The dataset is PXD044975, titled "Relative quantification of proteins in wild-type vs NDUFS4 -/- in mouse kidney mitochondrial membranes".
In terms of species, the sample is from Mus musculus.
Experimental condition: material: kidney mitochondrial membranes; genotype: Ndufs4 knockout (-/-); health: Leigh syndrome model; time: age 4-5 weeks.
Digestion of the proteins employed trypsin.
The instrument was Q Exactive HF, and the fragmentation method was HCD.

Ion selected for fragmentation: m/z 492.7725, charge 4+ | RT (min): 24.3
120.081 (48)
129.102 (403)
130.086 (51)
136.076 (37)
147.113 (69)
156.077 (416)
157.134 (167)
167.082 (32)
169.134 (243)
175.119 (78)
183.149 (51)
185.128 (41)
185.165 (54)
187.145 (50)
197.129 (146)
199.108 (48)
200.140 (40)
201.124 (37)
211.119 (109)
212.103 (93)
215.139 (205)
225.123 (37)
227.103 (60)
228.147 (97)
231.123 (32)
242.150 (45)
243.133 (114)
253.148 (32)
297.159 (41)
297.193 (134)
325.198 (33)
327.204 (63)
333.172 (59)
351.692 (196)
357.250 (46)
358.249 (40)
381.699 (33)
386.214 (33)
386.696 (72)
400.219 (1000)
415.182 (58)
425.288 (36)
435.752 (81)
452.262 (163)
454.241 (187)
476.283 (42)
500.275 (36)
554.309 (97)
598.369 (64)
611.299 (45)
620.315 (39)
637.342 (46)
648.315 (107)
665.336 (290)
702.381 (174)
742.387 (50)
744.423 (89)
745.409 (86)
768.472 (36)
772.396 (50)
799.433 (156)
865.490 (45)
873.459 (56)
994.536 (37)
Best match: ARPEPNPVIEGDLKPAKH - secure, 99%
Modifications: none
Calculated monoisotopic mass: 1967.0589 Da
Precursor error: +1.0 ppm
Intensity explained: 30%
Backbone bonds with an ion: 10 of 17
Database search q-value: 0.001
Protein match: NADH dehydrogenase [ubiquinone] 1 alpha subcomplex subunit 8 (Ndufa8, Q9DCJ5)
Species: Mus musculus
Specificity: one end was not made by the enzyme
Assigned peaks:
156.077,y1
211.119,b2-NH3
228.147,b2
297.193,internal KPA
325.198,b3
333.172,b6²⁺
381.699,b7²⁺
415.182,internal IEGD
425.288,internal KPAK
452.262,y4
454.241,b4
554.309,y10²⁺
611.299,internal PVIEGD
637.342,a6
648.315,b6-NH3
665.336,b6
865.490,y8
994.536,y9